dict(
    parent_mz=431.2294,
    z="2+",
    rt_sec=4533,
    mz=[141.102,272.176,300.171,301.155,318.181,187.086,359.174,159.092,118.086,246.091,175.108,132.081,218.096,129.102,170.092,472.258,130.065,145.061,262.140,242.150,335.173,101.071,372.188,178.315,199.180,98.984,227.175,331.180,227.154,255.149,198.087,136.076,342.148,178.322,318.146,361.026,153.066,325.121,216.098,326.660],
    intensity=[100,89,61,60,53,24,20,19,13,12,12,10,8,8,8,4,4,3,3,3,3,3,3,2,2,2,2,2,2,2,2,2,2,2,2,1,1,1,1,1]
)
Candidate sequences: {"NMLLQSGV": "highly likely"}
Share of listed intensity explained: 15%; Precursor neutral mass: 860.444 Da; Order taken from the database: N1-M2
Assignments: 359.174 = b3, 118.086 = y1, 246.091 = b2, 175.108 = y2, 218.096 = a2, 472.258 = b4, 262.140 = y3, 101.071 = Imm-Q, 372.188 = y4-H2O, 331.180 = a3, 342.148 = b3-NH3

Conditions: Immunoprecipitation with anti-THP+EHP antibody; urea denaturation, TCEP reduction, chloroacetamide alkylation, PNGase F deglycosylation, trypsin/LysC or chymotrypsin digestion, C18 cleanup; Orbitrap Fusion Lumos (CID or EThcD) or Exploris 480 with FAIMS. The sample: organism: Homo sapiens; method: Orbitrap Fusion Lumos, trypsin digest, EThcD. Proteins were subjected to digestion with trypsin. Tandem mass spectra were obtained by HCD.